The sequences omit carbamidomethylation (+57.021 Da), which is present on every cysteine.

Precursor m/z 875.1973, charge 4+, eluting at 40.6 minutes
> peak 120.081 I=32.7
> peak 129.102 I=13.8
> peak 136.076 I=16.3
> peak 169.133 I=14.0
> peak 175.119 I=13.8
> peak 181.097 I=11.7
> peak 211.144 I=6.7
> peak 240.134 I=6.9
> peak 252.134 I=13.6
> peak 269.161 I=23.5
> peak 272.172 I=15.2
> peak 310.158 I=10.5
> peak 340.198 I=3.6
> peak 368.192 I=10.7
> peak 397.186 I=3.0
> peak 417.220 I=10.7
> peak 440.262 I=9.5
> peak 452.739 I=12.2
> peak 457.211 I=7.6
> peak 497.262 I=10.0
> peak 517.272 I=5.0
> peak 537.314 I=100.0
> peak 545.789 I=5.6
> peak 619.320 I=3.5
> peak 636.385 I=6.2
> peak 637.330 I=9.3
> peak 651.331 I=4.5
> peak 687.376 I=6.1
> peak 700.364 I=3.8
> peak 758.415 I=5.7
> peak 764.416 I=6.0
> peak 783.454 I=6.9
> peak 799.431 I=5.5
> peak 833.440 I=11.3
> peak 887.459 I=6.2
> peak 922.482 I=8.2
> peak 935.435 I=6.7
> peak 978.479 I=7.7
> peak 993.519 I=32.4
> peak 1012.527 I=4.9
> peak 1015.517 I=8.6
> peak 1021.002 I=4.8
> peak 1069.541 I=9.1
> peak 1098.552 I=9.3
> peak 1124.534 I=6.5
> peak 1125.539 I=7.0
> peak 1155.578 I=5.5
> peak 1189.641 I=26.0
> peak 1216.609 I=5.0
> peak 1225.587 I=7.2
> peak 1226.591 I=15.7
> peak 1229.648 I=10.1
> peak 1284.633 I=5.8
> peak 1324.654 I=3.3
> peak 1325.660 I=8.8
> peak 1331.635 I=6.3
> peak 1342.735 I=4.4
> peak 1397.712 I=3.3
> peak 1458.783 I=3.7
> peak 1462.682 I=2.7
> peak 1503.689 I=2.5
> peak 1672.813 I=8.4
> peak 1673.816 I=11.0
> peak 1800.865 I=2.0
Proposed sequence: K[Biotin]PAAGLSAAPVPTAPAAGAPLMDFGNDFVPPAPR
How sure: tentative
Observed mass: 3496.760 Da
Fragment assignments:
> peak 120.081 I=32.7 [imm F]
> peak 129.102 I=13.8 [unknown]
> peak 136.076 I=16.3 [unknown]
> peak 169.133 I=14.0 [unknown]
> peak 175.119 I=13.8 [y1]
> peak 181.097 I=11.7 [unknown]
> peak 211.144 I=6.7 [internal-PL]
> peak 240.134 I=6.9 [internal-PAA]
> peak 252.134 I=13.6 [unknown]
> peak 269.161 I=23.5 [y5^2+]
> peak 272.172 I=15.2 [y2]
> peak 310.158 I=10.5 [unknown]
> peak 340.198 I=3.6 [unknown]
> peak 368.192 I=10.7 [internal-PAAGA]
> peak 397.186 I=3.0 [unknown]
> peak 417.220 I=10.7 [b7-H2O^2+]
> peak 440.262 I=9.5 [y4]
> peak 452.739 I=12.2 [b8-H2O^2+]
> peak 457.211 I=7.6 [internal-PLMD]
> peak 497.262 I=10.0 [b9^2+]
> peak 517.272 I=5.0 [unknown]
> peak 537.314 I=100.0 [y5]
> peak 545.789 I=5.6 [b10^2+]
> peak 619.320 I=3.5 [unknown]
> peak 636.385 I=6.2 [y6]
> peak 637.330 I=9.3 [unknown]
> peak 651.331 I=4.5 [b5]
> peak 687.376 I=6.1 [unknown]
> peak 700.364 I=3.8 [unknown]
> peak 758.415 I=5.7 [unknown]
> peak 764.416 I=6.0 [b6]
> peak 783.454 I=6.9 [y7]
> peak 799.431 I=5.5 [unknown]
> peak 833.440 I=11.3 [b7-H2O]
> peak 887.459 I=6.2 [unknown]
> peak 922.482 I=8.2 [b8]
> peak 935.435 I=6.7 [unknown]
> peak 978.479 I=7.7 [unknown]
> peak 993.519 I=32.4 [b9]
> peak 1012.527 I=4.9 [y9]
> peak 1015.517 I=8.6 [unknown]
> peak 1021.002 I=4.8 [unknown]
> peak 1069.541 I=9.1 [y10]
> peak 1098.552 I=9.3 [unknown]
> peak 1124.534 I=6.5 [unknown]
> peak 1125.539 I=7.0 [unknown]
> peak 1155.578 I=5.5 [unknown]
> peak 1189.641 I=26.0 [b11]
> peak 1216.609 I=5.0 [y11]
> peak 1225.587 I=7.2 [unknown]
> peak 1226.591 I=15.7 [unknown]
> peak 1229.648 I=10.1 [unknown]
> peak 1284.633 I=5.8 [unknown]
> peak 1324.654 I=3.3 [unknown]
> peak 1325.660 I=8.8 [unknown]
> peak 1331.635 I=6.3 [y12]
> peak 1342.735 I=4.4 [unknown]
> peak 1397.712 I=3.3 [unknown]
> peak 1458.783 I=3.7 [b14]
> peak 1462.682 I=2.7 [y13]
> peak 1503.689 I=2.5 [unknown]
> peak 1672.813 I=8.4 [y15]
> peak 1673.816 I=11.0 [y15 isotope]
> peak 1800.865 I=2.0 [y17]

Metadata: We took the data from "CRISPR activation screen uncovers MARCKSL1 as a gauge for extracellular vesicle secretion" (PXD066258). The biological material was derived from Homo sapiens. TurboID streptavidin pull-down gel bands; reduction, alkylation, in-gel trypsin digestion. Protein digestion was performed with trypsin. Method used for fragmentation: HCD.